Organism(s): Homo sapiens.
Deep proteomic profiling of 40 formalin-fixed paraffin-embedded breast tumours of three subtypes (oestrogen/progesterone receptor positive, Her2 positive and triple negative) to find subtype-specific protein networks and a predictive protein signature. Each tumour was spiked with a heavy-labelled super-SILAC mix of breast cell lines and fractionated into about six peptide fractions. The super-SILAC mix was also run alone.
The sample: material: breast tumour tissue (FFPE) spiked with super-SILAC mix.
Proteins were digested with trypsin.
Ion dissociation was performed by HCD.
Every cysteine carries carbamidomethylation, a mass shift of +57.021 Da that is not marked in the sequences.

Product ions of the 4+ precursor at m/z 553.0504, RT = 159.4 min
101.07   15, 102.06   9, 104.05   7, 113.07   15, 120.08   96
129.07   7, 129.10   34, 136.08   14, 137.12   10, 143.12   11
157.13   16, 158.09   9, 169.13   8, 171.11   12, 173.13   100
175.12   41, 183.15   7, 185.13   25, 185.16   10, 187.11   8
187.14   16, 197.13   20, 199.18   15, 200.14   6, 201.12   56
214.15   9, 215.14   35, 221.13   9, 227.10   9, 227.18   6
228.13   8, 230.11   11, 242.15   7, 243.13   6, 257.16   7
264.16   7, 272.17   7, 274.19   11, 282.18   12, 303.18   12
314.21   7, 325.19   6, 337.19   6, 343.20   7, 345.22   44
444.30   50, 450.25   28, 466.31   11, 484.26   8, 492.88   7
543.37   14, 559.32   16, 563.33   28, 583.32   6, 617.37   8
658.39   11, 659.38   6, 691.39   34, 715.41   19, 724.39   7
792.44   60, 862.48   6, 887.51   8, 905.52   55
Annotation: y1 +R = 175.12 | y2 +V = 274.19 | y3 +A = 345.22 | y4 +V = 444.30 | y5 +V = 543.37 | y6 +D = 658.39 | y7 +G = 715.41 | y8 +F = 862.48 | b2 +EI = 243.13 | y1-17 = 158.09 | y2-17 = 257.16 | a1 = 102.06 | a2 = 215.14 | M immonium = 104.05 | F immonium = 120.08
Candidate: EIKDGKMVMTLTFGDVVAVR
Match probability: 90%
Theoretical neutral mass: 2208.1646 Da; Precursor error: +3.5 ppm; Share of listed intensity explained: 31%; Source protein: Fatty acid-binding protein, brain (FABP7, O15540); Position in protein: 108-127